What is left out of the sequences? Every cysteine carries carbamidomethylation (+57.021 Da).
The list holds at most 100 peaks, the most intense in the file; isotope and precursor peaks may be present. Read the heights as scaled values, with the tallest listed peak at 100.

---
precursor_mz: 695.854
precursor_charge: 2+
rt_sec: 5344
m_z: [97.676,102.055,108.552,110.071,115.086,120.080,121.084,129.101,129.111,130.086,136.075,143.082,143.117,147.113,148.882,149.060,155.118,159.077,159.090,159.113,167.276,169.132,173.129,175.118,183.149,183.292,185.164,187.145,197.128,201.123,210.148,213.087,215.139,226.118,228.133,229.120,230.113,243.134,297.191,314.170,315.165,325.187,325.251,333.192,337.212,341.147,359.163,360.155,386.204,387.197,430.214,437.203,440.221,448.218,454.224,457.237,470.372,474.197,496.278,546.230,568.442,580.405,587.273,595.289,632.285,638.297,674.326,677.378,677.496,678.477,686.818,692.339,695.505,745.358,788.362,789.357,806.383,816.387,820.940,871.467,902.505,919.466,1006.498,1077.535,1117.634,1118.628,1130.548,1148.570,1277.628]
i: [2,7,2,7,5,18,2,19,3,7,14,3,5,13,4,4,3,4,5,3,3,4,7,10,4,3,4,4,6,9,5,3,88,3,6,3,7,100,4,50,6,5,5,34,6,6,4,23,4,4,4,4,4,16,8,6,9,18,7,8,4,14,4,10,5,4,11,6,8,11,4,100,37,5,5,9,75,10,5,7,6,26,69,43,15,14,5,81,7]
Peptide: LEAASINPFDWK [99%]
Formula: C65H95N15O19 | Explained intensity: 72% | Bond coverage: 10 of 11 | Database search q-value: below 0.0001
Labelled peaks:
- 102.055: imm E
- 115.086: AA-CO internal
- 120.080: imm F
- 121.084: imm F isotope
- 129.101: y(1)-H2O
- 130.086: y(1)-NH3
- 143.082: AA internal
- 147.113: y(1)
- 159.077: AS internal
- 159.090: imm W
- 173.129: SI-CO internal
- 201.123: SI internal
- 215.139: a(2)
- 228.133: IN internal
- 230.113: AAS internal
- 243.134: b(2)
- 314.170: b(3)
- 315.165: SIN internal
- 325.187: INP internal
- 333.192: y(2)
- 360.155: PFD internal
- 386.204: ASIN internal
- 448.218: y(3)
- 454.224: b(5)-H2O
- 474.197: NPFD internal
- 595.289: y(4)
- 674.326: y(5)-H2O
- 692.339: y(5)
- 789.357: y(6)-NH3
- 806.383: y(6)
- 919.466: y(7)
- 1006.498: y(8)
- 1077.535: y(9)
- 1148.570: y(10)

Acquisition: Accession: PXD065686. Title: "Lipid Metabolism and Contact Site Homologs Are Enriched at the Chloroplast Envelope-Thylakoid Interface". Sample source (organism): Lathyrus oleraceus. Sample details: material: chloroplast membrane fraction; extract: sucrose gradient membrane fraction, in-gel tryptic digest. The enzyme used for digestion was trypsin. Source instrument: Orbitrap Eclipse.